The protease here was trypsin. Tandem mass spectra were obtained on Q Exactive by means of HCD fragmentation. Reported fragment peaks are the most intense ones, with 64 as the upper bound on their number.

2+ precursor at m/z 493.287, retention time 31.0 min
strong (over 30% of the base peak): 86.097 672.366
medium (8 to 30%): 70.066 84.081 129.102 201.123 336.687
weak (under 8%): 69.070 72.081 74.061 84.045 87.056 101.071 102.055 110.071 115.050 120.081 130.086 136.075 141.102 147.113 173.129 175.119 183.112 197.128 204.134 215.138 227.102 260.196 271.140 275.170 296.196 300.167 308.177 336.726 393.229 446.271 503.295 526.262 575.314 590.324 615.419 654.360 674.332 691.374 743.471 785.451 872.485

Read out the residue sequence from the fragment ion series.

Precursor at m/z 493.287 and 2+, hence neutral mass 984.559 Da.

The y-ion series, read from the C-terminus, with a start of 19.018 (water plus a proton):
y1 147.113: +128.095 = K
y3 446.271: +299.158 = tentatively L/I + W, order unknown
y4 575.314: +129.043 = E
y5 672.366: +97.052 = P
y6 785.451: +113.085 = L/I
y7 872.485: +87.034 = S
Difference between MH+ and the last y ion: 113.08 = L/I

Putting the steps together: LSLPE[299.158]K. This is not a full sequence. L stands for leucine or isoleucine, which have the same mass.

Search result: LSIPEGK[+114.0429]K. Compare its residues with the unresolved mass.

299.158 = GK[+114.0429] (calculated 299.159)
Calculated mass 984.560 Da; observed 984.559 Da.

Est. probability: 0.99
Explained peaks:
147.113: y1 +K
446.271: y3 +GK[+114.0429]
575.314: y4 +E
672.366: y5 +P
336.687: y5(2+)
785.451: y6 +I
393.229: y6(2+)
872.485: y7 +S
201.123: b2 +LS
129.102: y1-H2O
130.086: y1-NH3
654.360: y5-H2O
183.112: b2-H2O
296.196: b3-H2O
173.129: a2
227.102: PE internal
300.167: GK[+114.0429] internal
526.262: PEGK[+114.0429] internal
70.066: imm P
84.045: imm E-H2O
84.081: imm K-NH3
86.097: imm L/I
102.055: imm E